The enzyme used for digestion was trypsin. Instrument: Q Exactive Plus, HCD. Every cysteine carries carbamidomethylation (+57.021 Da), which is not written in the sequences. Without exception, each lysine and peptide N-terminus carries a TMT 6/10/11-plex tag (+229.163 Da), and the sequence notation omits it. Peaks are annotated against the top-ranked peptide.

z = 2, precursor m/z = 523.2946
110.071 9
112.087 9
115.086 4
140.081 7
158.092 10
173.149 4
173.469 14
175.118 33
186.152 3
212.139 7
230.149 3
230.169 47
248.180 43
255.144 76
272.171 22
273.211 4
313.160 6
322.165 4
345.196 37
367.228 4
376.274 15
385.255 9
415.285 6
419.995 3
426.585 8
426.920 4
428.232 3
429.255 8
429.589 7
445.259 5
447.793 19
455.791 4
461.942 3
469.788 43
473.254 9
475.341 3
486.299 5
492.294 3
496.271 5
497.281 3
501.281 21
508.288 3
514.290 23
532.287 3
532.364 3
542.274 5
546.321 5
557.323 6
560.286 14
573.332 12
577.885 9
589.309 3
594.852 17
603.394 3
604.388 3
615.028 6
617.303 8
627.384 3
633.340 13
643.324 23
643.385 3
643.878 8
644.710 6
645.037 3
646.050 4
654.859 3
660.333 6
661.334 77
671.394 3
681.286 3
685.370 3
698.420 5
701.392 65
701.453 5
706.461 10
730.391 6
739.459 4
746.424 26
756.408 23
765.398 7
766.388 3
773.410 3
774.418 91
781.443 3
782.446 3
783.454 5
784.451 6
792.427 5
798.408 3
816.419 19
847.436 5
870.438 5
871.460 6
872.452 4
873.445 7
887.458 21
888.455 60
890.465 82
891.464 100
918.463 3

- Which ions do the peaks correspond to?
  y1 +R = 175.12 | y2 +P = 272.17 | y3 +L = 385.26 | y4 +T = 486.30 | y5 +S = 573.33 | y6 +Q = 701.39 | b1 +D = 345.20 | b2 +Q = 473.25 | b3 +S = 560.29 | b4 +T = 661.33 | b5 +L = 774.42 | y1-17 = 158.09 | y2-17 = 255.14 | b3-18 = 542.27 | b4-18 = 643.32 | b5-18 = 756.41 | a2 = 445.26 | a3 = 532.29 | a4 = 633.34 | a5 = 746.42 | precursor-18^2+ = 514.29 | imm. R-17 = 112.09 | cleaved tag = 230.17

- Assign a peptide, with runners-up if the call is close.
  DQSTLPR (secure, 99%)

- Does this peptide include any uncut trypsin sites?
  No site was missed.